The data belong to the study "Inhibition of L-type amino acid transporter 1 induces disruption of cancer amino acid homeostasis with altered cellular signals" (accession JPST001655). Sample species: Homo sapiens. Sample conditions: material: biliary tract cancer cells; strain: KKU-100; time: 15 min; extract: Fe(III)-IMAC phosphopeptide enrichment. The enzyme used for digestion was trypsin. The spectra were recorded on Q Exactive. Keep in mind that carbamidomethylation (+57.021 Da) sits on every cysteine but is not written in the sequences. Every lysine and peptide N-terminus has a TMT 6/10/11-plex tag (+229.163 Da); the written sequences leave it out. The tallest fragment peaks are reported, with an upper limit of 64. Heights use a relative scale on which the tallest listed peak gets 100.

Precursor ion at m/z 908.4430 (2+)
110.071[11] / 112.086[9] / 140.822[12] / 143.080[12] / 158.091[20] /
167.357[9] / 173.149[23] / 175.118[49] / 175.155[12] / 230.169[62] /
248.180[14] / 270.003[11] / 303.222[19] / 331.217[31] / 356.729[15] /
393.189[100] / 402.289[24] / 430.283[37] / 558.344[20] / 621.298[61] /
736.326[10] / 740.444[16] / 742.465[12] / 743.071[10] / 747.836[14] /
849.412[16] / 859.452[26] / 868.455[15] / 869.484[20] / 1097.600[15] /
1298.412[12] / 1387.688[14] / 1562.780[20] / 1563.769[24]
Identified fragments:
- y1, 175.12
- y3, 393.19
- y5, 621.30
- y6, 736.33
- y7, 849.41
- b1, 331.22
- b2, 430.28
- b3, 558.34
- y1-17, 158.09
- y12-98, 1387.69
- b5-98, 740.44
- b6-98, 869.48
- b8-98, 1097.60
- a1, 303.22
- a2, 402.29
- precursor-98^2, 859.45
- Imm-R-17, 112.09
- cleaved tag, 230.17
Rank 1: TVQS[Phospho]LEIDLDSMR (confident)
Chemical formula: C70[13C]4H128N18[15N]O29PS | Calculated mass: 1814.8688 Da | Bond coverage: 8 of 12 | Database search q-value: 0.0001 | Protein: Keratin, type I cytoskeletal 18 (KRT18, P05783) | Position in protein: 302-314 | Species: Homo sapiens | Neutral mass: 1814.871 Da | Order not shown by the fragments: S4-E6, L9-D10, S11-M12